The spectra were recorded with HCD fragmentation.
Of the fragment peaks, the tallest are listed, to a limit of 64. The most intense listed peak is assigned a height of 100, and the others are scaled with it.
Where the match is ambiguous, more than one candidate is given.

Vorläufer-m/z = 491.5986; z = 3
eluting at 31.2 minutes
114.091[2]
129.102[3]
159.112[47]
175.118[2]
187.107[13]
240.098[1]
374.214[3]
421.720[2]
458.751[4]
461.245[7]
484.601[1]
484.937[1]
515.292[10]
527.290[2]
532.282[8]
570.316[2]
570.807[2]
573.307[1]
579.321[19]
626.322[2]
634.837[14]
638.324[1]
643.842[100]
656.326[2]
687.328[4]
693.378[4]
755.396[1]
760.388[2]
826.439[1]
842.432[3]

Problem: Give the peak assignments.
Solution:
y1: 175.12
y4: 374.21
y5: 461.25
y6: 532.28
y8: 760.39
y9²⁺: 458.75
y10²⁺: 515.29
y11²⁺: 579.32
y12²⁺: 643.84
y13²⁺: 693.38
b2: 187.11
b7: 842.43
b7²⁺: 421.72
y11-H2O²⁺: 570.32
y11-NH3²⁺: 570.81
y12-H2O²⁺: 634.84
a2: 159.11
internal-EQIR: 527.29

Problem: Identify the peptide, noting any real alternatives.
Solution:
1) SVEQIREVASGAAR - 99%